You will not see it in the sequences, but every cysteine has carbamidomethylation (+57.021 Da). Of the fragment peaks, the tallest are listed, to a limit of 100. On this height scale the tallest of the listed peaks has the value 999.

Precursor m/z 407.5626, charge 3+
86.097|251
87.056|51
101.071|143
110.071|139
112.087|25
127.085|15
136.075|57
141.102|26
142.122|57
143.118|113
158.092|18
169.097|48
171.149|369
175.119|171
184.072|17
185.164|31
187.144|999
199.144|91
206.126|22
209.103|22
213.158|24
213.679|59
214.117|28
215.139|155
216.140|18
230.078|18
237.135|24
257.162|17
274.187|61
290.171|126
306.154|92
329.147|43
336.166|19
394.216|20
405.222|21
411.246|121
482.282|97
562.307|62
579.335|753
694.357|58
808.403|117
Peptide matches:
  TLVVNDPAHVR 99%
Modifications: none; Monoisotopic mass: 1219.6673 Da; Mass error: -1.1 ppm; Backbone bonds with an ion: 8 of 10; From protein: Glutathione synthetase (gshB, N0BHE8); Location: 110-120; Neutral mass: 1219.666 Da; Stretches of unproven order: T1-L2
Fragment annotation:
  86.097 immonium L/I
  87.056 immonium N
  110.071 immonium H
  112.087 immonium R-NH3
  141.102 internal PA-CO
  158.092 y1-NH3
  169.097 internal PA
  171.149 internal VV-CO
  175.119 y1
  185.164 internal LV-CO
  187.144 a2
  199.144 internal VV
  206.126 y3^2+
  209.103 internal AH
  213.158 internal LV
  214.117 internal VN
  215.139 b2
  216.140 b2 13C
  230.078 internal ND
  237.135 internal HV
  257.162 y2-NH3
  274.187 y2
  290.171 y5^2+
  306.154 internal PAH
  329.147 internal VND
  394.216 y3-NH3
  405.222 internal PAHV
  411.246 y3
  482.282 y4
  562.307 y5-NH3
  579.335 y5
  694.357 y6
  808.403 y7

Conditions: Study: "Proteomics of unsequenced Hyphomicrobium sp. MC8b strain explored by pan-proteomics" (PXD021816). Sample from Hyphomicrobium sp. MC8b. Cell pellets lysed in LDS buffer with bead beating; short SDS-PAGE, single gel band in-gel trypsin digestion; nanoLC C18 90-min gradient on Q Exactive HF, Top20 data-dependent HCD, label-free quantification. Sample details: strain: MC8b; material: cells; medium: mineral minimal medium; time: exponential phase; genome: PRJEB40967. Enzyme: trypsin. What were the spectra measured on? Q Exactive HF.